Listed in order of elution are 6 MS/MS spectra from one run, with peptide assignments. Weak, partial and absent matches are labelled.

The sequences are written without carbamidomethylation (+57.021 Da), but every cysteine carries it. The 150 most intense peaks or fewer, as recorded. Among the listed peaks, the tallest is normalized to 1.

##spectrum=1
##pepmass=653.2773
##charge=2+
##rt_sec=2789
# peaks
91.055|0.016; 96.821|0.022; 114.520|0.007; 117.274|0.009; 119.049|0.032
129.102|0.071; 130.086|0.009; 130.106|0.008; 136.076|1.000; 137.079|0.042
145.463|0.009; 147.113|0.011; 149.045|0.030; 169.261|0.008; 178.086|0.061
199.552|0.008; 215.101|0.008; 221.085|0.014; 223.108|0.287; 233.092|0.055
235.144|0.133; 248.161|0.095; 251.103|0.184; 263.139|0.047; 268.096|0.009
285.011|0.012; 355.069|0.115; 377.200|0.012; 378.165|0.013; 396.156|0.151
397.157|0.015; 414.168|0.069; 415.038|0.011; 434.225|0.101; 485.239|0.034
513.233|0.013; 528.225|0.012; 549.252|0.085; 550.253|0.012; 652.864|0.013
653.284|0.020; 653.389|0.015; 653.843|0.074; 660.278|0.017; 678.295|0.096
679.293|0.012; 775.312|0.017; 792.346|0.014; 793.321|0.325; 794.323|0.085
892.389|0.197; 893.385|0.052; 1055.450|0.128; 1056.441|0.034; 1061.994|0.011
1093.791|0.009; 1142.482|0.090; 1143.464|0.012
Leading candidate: not identified

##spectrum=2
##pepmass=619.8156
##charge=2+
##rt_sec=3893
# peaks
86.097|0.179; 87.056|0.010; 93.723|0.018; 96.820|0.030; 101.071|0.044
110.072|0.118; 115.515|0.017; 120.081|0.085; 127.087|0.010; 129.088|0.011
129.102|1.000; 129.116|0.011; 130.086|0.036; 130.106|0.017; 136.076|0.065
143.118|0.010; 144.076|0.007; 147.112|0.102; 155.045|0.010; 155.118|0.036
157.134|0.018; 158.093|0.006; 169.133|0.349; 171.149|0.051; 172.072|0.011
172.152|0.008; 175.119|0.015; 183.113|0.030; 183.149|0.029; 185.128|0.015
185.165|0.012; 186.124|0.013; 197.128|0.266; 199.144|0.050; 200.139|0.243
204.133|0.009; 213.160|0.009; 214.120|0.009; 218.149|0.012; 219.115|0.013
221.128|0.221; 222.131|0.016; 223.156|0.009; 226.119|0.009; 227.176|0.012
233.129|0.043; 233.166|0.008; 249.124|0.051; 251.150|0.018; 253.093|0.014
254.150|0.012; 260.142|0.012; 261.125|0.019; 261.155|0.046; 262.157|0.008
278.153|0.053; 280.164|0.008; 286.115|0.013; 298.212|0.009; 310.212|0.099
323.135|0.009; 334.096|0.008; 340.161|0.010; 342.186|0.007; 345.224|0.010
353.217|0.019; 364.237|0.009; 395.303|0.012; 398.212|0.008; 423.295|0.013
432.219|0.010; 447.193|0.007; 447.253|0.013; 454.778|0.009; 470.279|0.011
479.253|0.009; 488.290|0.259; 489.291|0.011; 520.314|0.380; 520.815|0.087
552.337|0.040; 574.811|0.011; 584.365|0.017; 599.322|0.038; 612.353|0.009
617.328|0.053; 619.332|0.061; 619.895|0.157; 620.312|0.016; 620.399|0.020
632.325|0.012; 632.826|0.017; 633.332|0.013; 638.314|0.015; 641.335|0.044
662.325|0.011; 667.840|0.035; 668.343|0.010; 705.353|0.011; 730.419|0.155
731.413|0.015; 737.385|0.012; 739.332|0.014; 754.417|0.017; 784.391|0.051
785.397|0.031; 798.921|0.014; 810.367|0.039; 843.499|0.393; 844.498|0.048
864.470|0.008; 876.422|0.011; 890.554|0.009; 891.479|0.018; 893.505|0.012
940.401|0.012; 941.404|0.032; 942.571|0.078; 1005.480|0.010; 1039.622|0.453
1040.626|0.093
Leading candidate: LAIMAGYQESR
How sure: 90%
Calculated monoisotopic mass: 1237.6125 Da | Intensity explained: 7%
Interpreted peaks: 86.097 = imm L/I; 136.076 = imm Y; 101.071 = imm Q; 810.367 = y7; 941.404 = y8; 157.134 = a2; 185.128 = b2; 175.119 = y1; 739.332 = y6; 298.212 = b3; 158.093 = y1-NH3
Probable second peptide in the scan: AKPVLLEPIMK (2+, m/z 619.88): 147.112 = y1; 200.139 = b2; 278.153 = y2; 488.290 = y4; 617.328 = y5; 843.499 = y7; 1039.622 = y9

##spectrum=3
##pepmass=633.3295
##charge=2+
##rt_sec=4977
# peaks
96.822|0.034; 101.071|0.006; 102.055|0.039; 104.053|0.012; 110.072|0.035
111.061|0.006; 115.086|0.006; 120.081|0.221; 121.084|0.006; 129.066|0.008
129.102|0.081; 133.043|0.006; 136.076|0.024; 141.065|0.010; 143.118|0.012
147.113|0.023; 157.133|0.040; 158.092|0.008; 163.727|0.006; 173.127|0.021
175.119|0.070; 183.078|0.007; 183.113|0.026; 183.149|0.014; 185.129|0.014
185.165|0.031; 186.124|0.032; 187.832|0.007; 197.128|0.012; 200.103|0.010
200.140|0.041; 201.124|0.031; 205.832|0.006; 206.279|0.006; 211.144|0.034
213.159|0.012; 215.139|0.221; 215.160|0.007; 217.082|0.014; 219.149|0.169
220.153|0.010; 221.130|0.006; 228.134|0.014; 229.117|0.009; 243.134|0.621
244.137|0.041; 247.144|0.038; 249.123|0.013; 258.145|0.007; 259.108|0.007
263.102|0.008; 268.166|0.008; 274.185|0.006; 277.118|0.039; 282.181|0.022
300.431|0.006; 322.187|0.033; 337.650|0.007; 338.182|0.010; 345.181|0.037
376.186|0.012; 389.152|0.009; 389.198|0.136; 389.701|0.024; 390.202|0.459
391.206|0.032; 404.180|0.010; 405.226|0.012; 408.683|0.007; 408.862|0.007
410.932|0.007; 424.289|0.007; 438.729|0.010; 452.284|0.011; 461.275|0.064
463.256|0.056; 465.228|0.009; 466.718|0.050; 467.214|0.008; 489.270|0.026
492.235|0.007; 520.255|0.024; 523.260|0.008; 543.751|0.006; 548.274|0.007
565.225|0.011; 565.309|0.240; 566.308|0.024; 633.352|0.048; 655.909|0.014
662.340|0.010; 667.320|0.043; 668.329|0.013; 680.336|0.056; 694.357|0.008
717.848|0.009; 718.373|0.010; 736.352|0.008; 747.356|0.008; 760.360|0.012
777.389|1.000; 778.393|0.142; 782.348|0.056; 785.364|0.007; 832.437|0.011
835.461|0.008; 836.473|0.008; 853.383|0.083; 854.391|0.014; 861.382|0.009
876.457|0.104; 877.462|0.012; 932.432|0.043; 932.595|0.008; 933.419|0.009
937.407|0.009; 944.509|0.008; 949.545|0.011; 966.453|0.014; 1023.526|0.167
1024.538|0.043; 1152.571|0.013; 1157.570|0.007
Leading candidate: LEFVPDGGLYR
How sure: 99%
Calculated monoisotopic mass: 1264.6452 Da | Intensity explained: 74%
Interpreted peaks: 777.389 = y7; 243.134 = b2; 390.202 = b3; 565.309 = y5; 215.139 = a2; 120.081 = imm F; 219.149 = internal FV-CO; 1023.526 = y9; 778.393 = y7+i; 389.198 = y7²⁺; 876.457 = y8; 175.119 = y1; 461.275 = a4; 680.336 = y6; 1024.538 = y9+i; 244.137 = b2+i; 277.118 = internal EF; 102.055 = imm E; 247.144 = internal FV; 391.206 = b3+i; 489.270 = b4; 389.701 = y7²⁺+i; 136.076 = imm Y; 566.308 = y5+i; 228.134 = internal GGL; 249.123 = internal EF-CO; 1152.571 = y10; 376.186 = internal EFV; 877.462 = y8+i; 197.128 = internal VP; 760.360 = y7-NH3; 438.729 = y8²⁺; 220.153 = internal FV-CO+i; 338.182 = y2; 158.092 = y1-NH3; 259.108 = internal EF-H2O; 121.084 = imm F+i
Probable second peptide in the scan: FKDHDFAAIADFDMVR (3+, m/z 633.30): 274.185 = y2; 405.226 = y3; 520.255 = y4; 667.320 = y5; 782.348 = y6; 853.383 = y7; 932.432 = b8

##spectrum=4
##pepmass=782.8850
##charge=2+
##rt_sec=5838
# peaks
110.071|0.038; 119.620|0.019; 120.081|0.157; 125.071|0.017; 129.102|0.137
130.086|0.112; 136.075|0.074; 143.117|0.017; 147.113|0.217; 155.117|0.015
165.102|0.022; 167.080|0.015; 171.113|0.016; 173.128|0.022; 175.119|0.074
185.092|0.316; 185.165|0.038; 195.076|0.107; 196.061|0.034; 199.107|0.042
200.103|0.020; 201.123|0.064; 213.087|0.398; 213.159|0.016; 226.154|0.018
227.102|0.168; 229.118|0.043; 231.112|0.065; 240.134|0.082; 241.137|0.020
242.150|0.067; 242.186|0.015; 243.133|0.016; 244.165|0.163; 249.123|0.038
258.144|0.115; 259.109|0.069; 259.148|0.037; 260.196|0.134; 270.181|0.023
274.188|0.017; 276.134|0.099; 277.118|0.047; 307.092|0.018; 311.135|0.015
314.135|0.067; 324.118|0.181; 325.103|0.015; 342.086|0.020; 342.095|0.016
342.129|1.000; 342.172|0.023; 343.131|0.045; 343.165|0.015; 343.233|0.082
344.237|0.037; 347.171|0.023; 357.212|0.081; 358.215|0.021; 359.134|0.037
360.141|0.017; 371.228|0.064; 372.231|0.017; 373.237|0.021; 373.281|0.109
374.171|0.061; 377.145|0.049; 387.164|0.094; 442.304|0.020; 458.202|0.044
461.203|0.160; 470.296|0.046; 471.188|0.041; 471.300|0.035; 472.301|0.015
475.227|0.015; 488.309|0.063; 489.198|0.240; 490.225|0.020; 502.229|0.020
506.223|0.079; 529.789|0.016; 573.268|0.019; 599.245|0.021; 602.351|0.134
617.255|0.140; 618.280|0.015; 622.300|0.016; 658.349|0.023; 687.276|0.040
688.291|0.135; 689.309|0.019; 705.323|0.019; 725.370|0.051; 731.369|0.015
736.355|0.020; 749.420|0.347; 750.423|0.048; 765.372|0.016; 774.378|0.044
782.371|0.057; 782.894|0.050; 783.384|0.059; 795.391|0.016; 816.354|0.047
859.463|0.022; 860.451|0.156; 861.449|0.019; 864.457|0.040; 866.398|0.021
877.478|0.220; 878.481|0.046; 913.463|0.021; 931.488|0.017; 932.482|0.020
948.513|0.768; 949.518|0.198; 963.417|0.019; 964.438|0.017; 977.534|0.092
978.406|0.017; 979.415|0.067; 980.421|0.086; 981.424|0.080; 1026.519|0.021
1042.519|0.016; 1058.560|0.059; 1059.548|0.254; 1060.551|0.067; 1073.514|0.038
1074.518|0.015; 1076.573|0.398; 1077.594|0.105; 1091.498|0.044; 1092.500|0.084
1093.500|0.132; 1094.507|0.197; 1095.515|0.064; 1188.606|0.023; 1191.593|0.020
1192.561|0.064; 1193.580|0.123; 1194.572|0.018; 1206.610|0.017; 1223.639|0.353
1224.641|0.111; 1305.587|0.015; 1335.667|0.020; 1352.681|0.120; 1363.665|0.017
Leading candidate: DPEFQAQFNDLLK
How sure: 99%
Calculated monoisotopic mass: 1563.7569 Da | Intensity explained: 69%
Interpreted peaks: 342.129 = b3; 948.513 = y8; 1076.573 = y9; 213.087 = b2; 1223.639 = y10; 749.420 = y6; 185.092 = a2; 1059.548 = y9-NH3; 489.198 = b4; 877.478 = y7; 147.113 = y1; 949.518 = y8+i; 324.118 = b3-H2O; 227.102 = internal PE; 461.203 = a4; 120.081 = imm F; 860.451 = y7-NH3; 617.255 = b5; 129.102 = y1-H2O; 688.291 = b6; 260.196 = y2; 602.351 = y5; 1352.681 = y11; 130.086 = y1-NH3; 1224.641 = y10+i; 373.281 = y3; 195.076 = b2-H2O; 276.134 = internal FQ; 259.109 = internal EF-H2O; 314.135 = a3; 1060.551 = y9-NH3+i; 201.123 = internal DL-CO; 488.309 = y4; 374.171 = internal PEF; 1058.560 = y9-H2O; 725.370 = y12²⁺; 377.145 = internal FND; 750.423 = y6+i; 816.354 = b7; 277.118 = internal EF; 470.296 = y4-H2O; 878.481 = y7+i; 343.131 = b3+i; 774.378 = p-NH3²⁺; 229.118 = internal DL; 199.107 = internal PE-CO; 471.188 = b4-H2O; 249.123 = internal EF-CO; 347.171 = internal FQA; 859.463 = y7-H2O; 599.245 = b5-H2O; 502.229 = internal PEFQ; 1335.667 = y11-NH3; 200.103 = internal QA; 573.268 = internal PEFQA; 861.449 = y7-NH3+i; 963.417 = b8; 931.488 = y8-NH3; 1206.610 = y10-NH3; 529.789 = y9-H2O²⁺; 242.186 = y2-H2O; 475.227 = internal FQAQ

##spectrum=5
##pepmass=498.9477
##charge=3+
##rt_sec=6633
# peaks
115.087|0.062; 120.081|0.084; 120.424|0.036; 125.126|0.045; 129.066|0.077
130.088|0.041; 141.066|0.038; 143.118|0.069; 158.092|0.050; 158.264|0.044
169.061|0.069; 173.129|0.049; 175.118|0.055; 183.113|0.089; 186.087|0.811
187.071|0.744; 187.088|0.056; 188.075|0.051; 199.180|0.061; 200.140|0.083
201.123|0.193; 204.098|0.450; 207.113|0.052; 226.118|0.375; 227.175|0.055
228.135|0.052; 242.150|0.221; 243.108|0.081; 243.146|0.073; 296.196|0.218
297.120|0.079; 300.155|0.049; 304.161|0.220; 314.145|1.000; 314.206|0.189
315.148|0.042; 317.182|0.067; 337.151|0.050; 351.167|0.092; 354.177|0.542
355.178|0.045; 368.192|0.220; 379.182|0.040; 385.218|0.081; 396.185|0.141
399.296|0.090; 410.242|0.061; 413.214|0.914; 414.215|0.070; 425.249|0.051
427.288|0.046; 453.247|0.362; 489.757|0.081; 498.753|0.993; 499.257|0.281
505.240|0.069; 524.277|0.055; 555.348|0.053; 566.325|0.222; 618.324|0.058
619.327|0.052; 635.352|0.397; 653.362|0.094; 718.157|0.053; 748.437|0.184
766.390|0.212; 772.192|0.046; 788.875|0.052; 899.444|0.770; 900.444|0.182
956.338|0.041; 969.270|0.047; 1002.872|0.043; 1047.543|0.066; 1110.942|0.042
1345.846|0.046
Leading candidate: ANQVPQQVLSLLQG
How sure: 90%
Calculated monoisotopic mass: 1493.8202 Da | Intensity explained: 60%
Interpreted peaks: 314.145 = b3; 413.214 = b4; 186.087 = b2; 187.071 = y2-NH3; 354.177 = internal PQQ; 204.098 = y2; 226.118 = internal PQ; 453.247 = internal QVPQ; 566.325 = internal PQQVL; 242.150 = internal LQ; 296.196 = internal LSL-H2O; 766.390 = b7; 201.123 = internal LS; 314.206 = internal LSL; 396.185 = b4-NH3; 653.362 = internal PQQVLS; 183.113 = internal LS-H2O; 200.140 = internal QV-CO; 243.108 = internal NQ; 385.218 = a4; 297.120 = b3-NH3; 414.215 = b4+i; 169.061 = b2-NH3; 317.182 = y3; 199.180 = internal LL-CO; 187.088 = b2+i; 227.175 = internal LL; 228.135 = internal QV; 188.075 = y2-NH3+i; 158.092 = a2; 173.129 = internal LS-CO; 300.155 = y3-NH3; 355.178 = internal PQQ+i; 315.148 = b3+i

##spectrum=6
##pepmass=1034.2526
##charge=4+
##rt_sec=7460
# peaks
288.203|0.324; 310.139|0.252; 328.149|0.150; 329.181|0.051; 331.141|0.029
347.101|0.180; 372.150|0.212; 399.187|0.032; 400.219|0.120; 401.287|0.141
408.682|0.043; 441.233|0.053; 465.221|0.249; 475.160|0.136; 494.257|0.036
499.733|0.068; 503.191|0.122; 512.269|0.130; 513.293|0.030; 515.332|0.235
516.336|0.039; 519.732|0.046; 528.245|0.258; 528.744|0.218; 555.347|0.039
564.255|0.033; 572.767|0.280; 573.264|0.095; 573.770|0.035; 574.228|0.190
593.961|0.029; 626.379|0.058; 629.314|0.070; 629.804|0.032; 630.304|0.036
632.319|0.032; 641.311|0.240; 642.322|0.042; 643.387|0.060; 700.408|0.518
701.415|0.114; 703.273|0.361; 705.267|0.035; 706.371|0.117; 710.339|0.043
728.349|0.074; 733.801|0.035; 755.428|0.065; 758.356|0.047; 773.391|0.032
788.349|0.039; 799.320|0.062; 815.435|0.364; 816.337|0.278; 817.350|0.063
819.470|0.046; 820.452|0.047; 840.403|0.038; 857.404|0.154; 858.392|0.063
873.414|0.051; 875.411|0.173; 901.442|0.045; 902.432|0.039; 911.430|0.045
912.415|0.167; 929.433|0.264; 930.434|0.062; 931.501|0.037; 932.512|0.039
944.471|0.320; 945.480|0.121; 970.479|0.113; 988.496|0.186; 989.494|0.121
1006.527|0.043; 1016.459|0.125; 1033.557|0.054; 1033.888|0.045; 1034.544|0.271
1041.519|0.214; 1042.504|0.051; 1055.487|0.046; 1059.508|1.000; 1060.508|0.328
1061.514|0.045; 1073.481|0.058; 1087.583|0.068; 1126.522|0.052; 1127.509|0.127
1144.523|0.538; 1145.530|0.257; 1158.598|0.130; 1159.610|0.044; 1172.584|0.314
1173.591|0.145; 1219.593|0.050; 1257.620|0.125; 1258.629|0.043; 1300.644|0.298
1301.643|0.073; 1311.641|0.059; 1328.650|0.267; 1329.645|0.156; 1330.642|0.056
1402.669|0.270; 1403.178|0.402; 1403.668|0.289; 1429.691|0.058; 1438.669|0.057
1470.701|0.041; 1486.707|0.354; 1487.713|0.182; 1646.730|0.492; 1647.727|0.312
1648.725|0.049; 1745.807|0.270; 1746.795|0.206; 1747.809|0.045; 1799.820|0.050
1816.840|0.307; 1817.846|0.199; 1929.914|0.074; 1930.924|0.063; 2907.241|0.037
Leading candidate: no confident match

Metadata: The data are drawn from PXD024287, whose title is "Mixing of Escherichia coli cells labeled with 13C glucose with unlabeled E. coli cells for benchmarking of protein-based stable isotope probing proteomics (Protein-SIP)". In terms of species, the sample is from Escherichia coli. Conditions of this sample: strain: K-12; material: cell pellet; medium: M9 minimal medium with glucose. Enzyme: trypsin. Setup: Q Exactive Plus, HCD.